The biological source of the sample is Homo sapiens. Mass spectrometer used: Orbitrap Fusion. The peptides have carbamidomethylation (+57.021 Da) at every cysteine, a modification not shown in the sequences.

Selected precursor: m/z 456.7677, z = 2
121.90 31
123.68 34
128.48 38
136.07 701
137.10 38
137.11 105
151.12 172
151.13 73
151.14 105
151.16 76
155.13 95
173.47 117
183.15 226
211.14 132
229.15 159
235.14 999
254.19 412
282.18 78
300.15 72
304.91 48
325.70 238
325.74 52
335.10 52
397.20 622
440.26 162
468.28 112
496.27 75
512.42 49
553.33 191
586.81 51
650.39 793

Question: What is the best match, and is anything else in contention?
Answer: {"YVPLADVK[+8.0142]": "99%"}

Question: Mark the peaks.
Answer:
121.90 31 n/a
123.68 34 n/a
128.48 38 n/a
136.07 701 immonium Y
137.10 38 n/a
137.11 105 y1-H2O+
151.12 172 n/a
151.13 73 n/a
151.14 105 n/a
151.16 76 n/a
155.13 95 y1+
173.47 117 n/a
183.15 226 int. PL-CO
211.14 132 int. PL
229.15 159 n/a
235.14 999 a2+
254.19 412 y2+
282.18 78 int. PLA
300.15 72 int. LAD
304.91 48 n/a
325.70 238 y6++
325.74 52 n/a
335.10 52 n/a
397.20 622 int. PLAD
440.26 162 y4+
468.28 112 n/a
496.27 75 int. PLADV
512.42 49 n/a
553.33 191 y5+
586.81 51 n/a
650.39 793 y6+

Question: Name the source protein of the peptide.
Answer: Lamina-associated polypeptide 2, isoforms beta/gamma (TMPO, P42167), residues 394 to 401.